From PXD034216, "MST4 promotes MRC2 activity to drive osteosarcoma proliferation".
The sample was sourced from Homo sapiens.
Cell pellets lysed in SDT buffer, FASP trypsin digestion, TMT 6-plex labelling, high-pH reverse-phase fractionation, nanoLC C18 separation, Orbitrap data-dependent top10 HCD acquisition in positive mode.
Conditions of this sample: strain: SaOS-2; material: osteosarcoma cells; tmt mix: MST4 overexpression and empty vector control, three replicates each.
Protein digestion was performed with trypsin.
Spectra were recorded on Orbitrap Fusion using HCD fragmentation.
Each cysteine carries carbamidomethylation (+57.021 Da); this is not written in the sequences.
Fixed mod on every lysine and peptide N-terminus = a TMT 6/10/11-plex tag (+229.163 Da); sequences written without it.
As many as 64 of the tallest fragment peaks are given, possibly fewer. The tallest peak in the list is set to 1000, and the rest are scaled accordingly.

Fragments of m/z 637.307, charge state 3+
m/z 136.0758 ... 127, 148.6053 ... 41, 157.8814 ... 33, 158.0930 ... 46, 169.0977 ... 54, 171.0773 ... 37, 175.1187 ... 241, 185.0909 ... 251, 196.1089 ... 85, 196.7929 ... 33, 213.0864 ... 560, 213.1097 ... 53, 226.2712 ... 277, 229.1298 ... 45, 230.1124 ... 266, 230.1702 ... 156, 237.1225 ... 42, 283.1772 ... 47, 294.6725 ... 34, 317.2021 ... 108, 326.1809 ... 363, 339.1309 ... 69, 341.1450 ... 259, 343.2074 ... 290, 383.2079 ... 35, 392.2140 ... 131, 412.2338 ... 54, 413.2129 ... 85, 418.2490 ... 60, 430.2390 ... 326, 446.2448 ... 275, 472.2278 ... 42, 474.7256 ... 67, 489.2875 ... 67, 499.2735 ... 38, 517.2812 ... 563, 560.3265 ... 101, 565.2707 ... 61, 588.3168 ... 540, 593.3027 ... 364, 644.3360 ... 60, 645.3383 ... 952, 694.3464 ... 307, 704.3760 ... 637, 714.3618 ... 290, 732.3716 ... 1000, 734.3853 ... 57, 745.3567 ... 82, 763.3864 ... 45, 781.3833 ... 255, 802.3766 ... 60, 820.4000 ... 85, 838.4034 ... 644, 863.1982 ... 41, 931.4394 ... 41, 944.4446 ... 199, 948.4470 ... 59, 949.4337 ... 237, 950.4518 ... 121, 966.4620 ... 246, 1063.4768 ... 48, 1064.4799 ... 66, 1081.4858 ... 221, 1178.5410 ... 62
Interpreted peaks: immonium Y at 136.0758 | y1-17 at 158.0930 | internal-PA at 169.0977 | y1 at 175.1187 | internal-SP at 185.0909 | internal-PD at 213.0864 | y2-17 at 229.1298 | intact tag at 230.1702 | b1 at 317.2021 | y3-17 at 326.1809 | internal-PDQ at 341.1450 | y3 at 343.2074 | y4-18 at 412.2338 | y4-17 at 413.2129 | a2 at 418.2490 | y4 at 430.2390 | b2 at 446.2448 | y9-18^2+ at 474.7256 | a3 at 489.2875 | b3-18 at 499.2735 | b3 at 517.2812 | a4 at 560.3265 | b4 at 588.3168 | y5 at 593.3027 | b5 at 645.3383 | y6 at 694.3464 | a6 at 704.3760 | b6-18 at 714.3618 | b6 at 732.3716 | y7 at 781.3833 | y8-18 at 820.4000 | y8 at 838.4034 | b8 at 944.4446 | y9-18 at 948.4470 | y9-17 at 949.4337 | y9 at 966.4620 | y10-18 at 1063.4768 | y10 at 1081.4858 | y11 at 1178.5410
Proposed peptide: SEAAGSPDQGSTYSPAR (confidence 99%)
PTMs: only the fixed ones; Chemical formula: C76[13C]4H125N22[15N]O31; Monoisotopic mass: 1908.9016 Da; Matched intensity: 85%; Bonds covered: 15 of 16; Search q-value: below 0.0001; Source protein: Chloride channel CLIC-like protein 1 (CLCC1, Q96S66); Location: 519-535; Taxon: Homo sapiens; Precursor neutral mass: 1908.899 Da